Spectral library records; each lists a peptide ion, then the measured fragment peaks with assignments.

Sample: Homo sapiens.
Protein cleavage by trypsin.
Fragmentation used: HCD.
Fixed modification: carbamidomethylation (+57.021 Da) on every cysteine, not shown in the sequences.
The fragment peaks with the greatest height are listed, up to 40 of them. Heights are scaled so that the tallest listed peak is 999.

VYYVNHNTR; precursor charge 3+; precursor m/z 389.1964
136.076/999 "imm Y";
641.311/464 "y5";
235.144/393 "a2";
740.379/295 "y6";
299.139/240 "internal YY-CO";
452.225/230 "y7++";
527.268/159 "y4";
370.693/139 "y6++";
321.159/136 "y5++";
327.133/106 "internal YY";
903.441/84 "y7";
533.756/82 "y8++";
264.138/78 "y4++";
263.139/76 "b2";
624.285/59 "y5-NH3";
362.180/59 "y6-NH3++";
443.712/52 "y7-NH3++";
312.645/50 "y5-NH3++";
723.352/39 "y6-NH3";
304.132/37;
525.244/33 "y8-NH3++";
252.108/32 "internal NH";
175.119/28 "y1";
751.347/28;
607.259/27;
276.166/27 "y2";
110.071/24 "imm H";
510.240/18 "y4-NH3";
886.414/16 "y7-NH3";
652.280/16;
119.049/15;
373.183/15 "y3-NH3";
295.127/12;
224.113/12 "internal NH-CO";
303.640/12;
434.705/11;
625.279/11;
269.129/11;
214.119/10 "internal VN"
Reliability: 0.99

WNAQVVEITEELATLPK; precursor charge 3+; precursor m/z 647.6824
244.165/999 "y2";
120.081/887;
147.113/610 "y1";
136.076/570;
129.102/528 "y1-H2O";
110.072/420;
159.091/385 "imm W";
391.234/382;
102.055/373 "imm E";
529.336/343 "y5";
215.139/337;
175.119/283;
642.419/253 "y6";
231.097/249;
229.118/245;
1001.547/243 "y9";
199.180/242;
772.445/241;
227.175/240;
130.086/236 "y1-NH3";
258.145/148;
357.250/140 "y3";
771.457/138 "y7";
850.378/138;
197.128/138;
243.134/133;
299.171/131 "internal AQV";
900.494/130 "y8";
582.264/129 "b5-NH3";
226.154/127 "y2-H2O";
827.399/126 "b7";
810.371/126 "b7-NH3";
599.295/124 "b5";
201.122/123;
886.477/118;
173.128/118;
831.440/117;
326.168/113;
284.102/112 "b2-NH3";
458.299/110 "y4"
Reliability: 0.99

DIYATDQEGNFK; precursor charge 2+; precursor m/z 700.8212
136.076/999 "imm Y";
201.123/944 "a2";
938.420/496 "y8";
229.118/370 "b2";
1009.461/348 "y9";
147.113/277 "y1";
1172.522/236 "y10";
129.102/227 "y1-H2O";
120.081/216 "imm F";
235.107/212 "internal YA";
837.374/203 "y7";
207.113/175 "internal YA-CO";
130.086/174 "y1-NH3";
865.452/165;
722.349/156 "y6";
465.247/153 "y4";
231.098/151;
594.286/148 "y5";
392.182/147 "b3";
288.119/133 "internal ATD";
294.181/130 "y2";
270.109/120 "internal ATD-H2O";
965.526/112;
203.102/109;
556.803/100;
173.092/97 "internal AT";
614.314/87;
691.357/86;
705.323/82 "y6-NH3";
577.759/81 "y10-H2O++";
145.097/80 "internal AT-CO";
829.430/73;
964.517/72;
217.082/71 "internal TD";
992.438/67 "y9-NH3";
110.072/67;
155.081/66 "internal AT-H2O";
102.055/66 "imm E";
1227.609/65;
1169.563/64
Reliability: 0.99